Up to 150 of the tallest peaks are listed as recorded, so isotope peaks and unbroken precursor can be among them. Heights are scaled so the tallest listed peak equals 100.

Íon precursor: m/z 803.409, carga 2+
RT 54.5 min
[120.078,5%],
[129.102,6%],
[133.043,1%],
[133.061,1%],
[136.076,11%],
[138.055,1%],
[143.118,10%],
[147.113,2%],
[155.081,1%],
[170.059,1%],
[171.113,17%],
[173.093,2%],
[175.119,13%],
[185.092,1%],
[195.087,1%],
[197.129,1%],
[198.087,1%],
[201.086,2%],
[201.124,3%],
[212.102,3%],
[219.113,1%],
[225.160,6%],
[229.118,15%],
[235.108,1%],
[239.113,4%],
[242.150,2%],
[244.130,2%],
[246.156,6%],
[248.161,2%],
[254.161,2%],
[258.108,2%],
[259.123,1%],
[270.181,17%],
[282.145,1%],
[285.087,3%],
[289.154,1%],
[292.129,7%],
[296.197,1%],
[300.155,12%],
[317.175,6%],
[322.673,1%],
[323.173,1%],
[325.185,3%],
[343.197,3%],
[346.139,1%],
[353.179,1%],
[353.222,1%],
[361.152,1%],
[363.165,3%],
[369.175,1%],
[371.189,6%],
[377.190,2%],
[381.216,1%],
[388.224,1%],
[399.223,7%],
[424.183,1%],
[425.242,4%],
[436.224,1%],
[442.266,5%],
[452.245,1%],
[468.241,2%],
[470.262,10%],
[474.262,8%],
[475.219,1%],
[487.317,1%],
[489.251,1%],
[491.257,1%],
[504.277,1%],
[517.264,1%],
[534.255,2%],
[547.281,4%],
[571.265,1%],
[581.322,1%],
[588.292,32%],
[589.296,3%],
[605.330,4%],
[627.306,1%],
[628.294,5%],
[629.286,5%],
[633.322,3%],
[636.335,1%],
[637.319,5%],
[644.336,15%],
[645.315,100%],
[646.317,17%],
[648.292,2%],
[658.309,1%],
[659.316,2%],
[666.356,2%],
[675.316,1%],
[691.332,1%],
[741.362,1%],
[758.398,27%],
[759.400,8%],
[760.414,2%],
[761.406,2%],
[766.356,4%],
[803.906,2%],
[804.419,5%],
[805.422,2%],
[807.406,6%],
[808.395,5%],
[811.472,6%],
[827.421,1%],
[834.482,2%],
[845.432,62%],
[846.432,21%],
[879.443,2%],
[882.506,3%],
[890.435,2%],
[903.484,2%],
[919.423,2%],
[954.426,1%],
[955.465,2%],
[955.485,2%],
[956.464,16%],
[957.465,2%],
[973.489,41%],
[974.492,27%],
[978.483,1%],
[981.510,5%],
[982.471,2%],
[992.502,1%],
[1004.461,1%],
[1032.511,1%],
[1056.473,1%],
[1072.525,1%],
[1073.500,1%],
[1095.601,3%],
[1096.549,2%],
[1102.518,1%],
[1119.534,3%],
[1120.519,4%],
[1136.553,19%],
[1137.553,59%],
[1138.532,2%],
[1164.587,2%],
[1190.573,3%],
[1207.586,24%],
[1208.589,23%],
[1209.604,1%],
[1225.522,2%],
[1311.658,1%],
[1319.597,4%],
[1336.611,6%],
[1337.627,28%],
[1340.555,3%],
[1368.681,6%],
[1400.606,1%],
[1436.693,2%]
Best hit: GLVEAYQSIGPNMAR
Confidence: 99%
Competing matches: n/a
Modifications: none | Intensity explained: 65% | Bonds covered: 11 of 14 | Protein: Uncharacterized protein (SMACR_01899, A0A8S8ZZM3) | Location: 181-195 | Protein's organism: Sordaria macrospora
Assignments: 175.119 y_1; 246.156 y_2; 588.292 y_5; 645.315 y_6; 758.398 y_7; 845.432 y_8; 973.489 y_9; 1136.553 y_10; 1207.586 y_11; 171.113 b_2; 270.181 b_3; 399.223 b_4; 470.262 b_5; 633.322 b_6; 571.265 y_5-NH3; 628.294 y_6-NH3; 371.189 y_7-NH3²⁺; 827.421 y_8-H2O; 955.485 y_9-H2O; 956.464 y_9-NH3; 1119.534 y_10-NH3; 1190.573 y_11-NH3; 1319.597 y_12-NH3; 381.216 b_4-H2O; 452.245 b_5-H2O; 143.118 a_2; 442.266 a_5; 605.330 a_6; 155.081 internal GP; 173.093 internal EA-CO; 201.086 internal EA; 201.124 internal SI; 212.102 internal PN; 229.118 internal VE; 235.108 internal AY; 282.145 internal VEA-H2O; 292.129 internal YQ; 300.155 internal VEA; 363.165 internal AYQ; 136.076 immonium Y; 589.296 y_5 isotope; 646.317 y_6 isotope; 759.400 y_7 isotope; 846.432 y_8 isotope; 957.465 y_9-NH3 isotope; 974.492 y_9 isotope; 1208.589 y_11 isotope
Probably co-isolated: KDLYGNIVM(ox)SGGTTM(ox)YPGLSDR (3+, m/z 803.05): 244.130 b_2; 547.281 y_5; 644.336 y_6; 804.419 b_7; 1137.553 b_10

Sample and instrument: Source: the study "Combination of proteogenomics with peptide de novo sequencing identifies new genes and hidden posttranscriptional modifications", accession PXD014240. The sample is from Sordaria macrospora. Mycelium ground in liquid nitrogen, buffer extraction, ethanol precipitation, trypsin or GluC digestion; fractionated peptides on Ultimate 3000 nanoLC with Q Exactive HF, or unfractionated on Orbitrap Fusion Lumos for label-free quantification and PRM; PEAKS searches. Sample conditions: strain: R19027 (wild type); genotype: wild type; genome: PRJNA391581; material: mycelium; time: 7 days; medium: BMM liquid medium; method: trypsin digestion, pH 8. The sample was digested using trypsin.